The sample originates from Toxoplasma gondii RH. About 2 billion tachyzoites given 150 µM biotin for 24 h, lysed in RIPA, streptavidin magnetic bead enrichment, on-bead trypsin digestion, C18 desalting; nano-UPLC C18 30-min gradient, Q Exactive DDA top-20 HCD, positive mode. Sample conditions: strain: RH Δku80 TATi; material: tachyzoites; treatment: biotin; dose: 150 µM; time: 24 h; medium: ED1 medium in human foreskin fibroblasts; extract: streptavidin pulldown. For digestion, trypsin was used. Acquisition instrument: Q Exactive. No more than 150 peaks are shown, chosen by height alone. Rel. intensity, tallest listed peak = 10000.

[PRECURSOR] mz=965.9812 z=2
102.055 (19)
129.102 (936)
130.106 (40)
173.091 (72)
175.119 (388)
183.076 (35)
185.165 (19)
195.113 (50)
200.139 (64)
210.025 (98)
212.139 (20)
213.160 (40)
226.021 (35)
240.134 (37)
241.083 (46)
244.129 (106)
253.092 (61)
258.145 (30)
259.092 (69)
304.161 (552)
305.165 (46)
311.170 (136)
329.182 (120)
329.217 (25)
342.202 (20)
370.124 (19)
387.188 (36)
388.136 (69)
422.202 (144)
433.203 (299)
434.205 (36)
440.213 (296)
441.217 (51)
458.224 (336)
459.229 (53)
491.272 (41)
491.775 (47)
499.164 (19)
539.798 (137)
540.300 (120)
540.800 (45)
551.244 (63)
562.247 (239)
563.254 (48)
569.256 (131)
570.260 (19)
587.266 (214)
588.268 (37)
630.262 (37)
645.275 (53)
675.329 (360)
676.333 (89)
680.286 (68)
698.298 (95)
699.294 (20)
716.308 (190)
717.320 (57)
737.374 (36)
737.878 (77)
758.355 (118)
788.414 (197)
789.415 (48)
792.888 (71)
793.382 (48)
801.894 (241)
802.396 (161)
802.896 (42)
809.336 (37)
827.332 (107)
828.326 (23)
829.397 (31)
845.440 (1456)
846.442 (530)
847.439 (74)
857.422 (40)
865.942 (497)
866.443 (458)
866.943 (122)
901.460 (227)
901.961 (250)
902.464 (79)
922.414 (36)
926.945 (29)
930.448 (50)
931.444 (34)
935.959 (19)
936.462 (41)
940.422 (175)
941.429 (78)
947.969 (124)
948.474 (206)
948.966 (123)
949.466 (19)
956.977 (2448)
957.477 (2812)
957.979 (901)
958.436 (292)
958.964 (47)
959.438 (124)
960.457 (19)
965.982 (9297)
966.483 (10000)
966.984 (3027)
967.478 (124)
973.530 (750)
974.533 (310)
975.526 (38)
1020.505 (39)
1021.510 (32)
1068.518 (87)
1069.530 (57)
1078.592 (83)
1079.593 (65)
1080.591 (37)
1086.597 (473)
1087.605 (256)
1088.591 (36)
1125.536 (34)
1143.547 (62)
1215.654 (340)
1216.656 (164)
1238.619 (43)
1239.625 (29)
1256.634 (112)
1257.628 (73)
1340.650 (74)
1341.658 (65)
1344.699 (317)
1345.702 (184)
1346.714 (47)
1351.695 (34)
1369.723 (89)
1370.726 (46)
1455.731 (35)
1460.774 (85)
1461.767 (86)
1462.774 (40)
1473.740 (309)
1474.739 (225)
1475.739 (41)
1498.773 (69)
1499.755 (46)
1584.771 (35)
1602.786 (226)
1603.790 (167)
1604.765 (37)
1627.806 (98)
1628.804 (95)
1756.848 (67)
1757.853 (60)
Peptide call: EAKEEEELKGLLEEER [99%]
Chemical formula: C81H135N21O33; Calculated monoisotopic mass: 1929.9531 Da; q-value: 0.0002; Measured neutral mass: 1929.948 Da; Residues the ladder does not order: E7-L8
Peak identities:
a1 102.055
a2 173.091
y1 175.119
b2-18 183.076
int(AK) 200.139
int(KE-18) 240.134
int(EE-18) 241.083
int(KE) 258.145
int(EE) 259.092
y2 304.161
y2+i 305.165
b3-18 311.170
b3 329.182
int(EEE-18) 370.124
int(KEE) 387.188
int(EEE) 388.136
y3 433.203
y3+i 434.205
b4-18 440.213
b4-18+i 441.217
b4 458.224
b4+i 459.229
y4 562.247
y4+i 563.254
b5-18 569.256
b5-18+i 570.260
b5 587.266
b5+i 588.268
y5 675.329
y5+i 676.333
b6-18 698.298
b6 716.308
y12^2 737.374
y6 788.414
y6+i 789.415
y13-18^2 792.888
y13^2 801.894
y13^2+i 802.396
y13^2+2i 802.896
y7 845.440
y7+i 846.442
y7+2i 847.439
y14-17^2 857.422
y14^2 865.942
y14^2+i 866.443
y14^2+2i 866.943
y15^2 901.460
y15^2+i 901.961
y15^2+2i 902.464
b8-18 940.422
b8-18+i 941.429
p-18^2 956.977
p-18^2+i 957.477
p-18^2+2i 957.979
b8 958.436
b8+i 959.438
p^2 965.982
p^2+i 966.483
p^2+2i 966.984
p^2+3i 967.478
y8 973.530
y8+i 974.533
b9-18 1068.518
b9-18+i 1069.530
b10-18 1125.536
b10 1143.547
y10 1215.654
y10+i 1216.656
b11-18 1238.619
b11-18+i 1239.625
b11 1256.634
b11+i 1257.628
y11 1344.699
y11+i 1345.702
y11+2i 1346.714
b12 1369.723
b12+i 1370.726
y12-18 1455.731
y12 1473.740
y12+i 1474.739
y12+2i 1475.739
b13 1498.773
y13-18 1584.771
y13 1602.786
y13+i 1603.790
b14 1627.806
b14+i 1628.804
b15 1756.848
b15+i 1757.853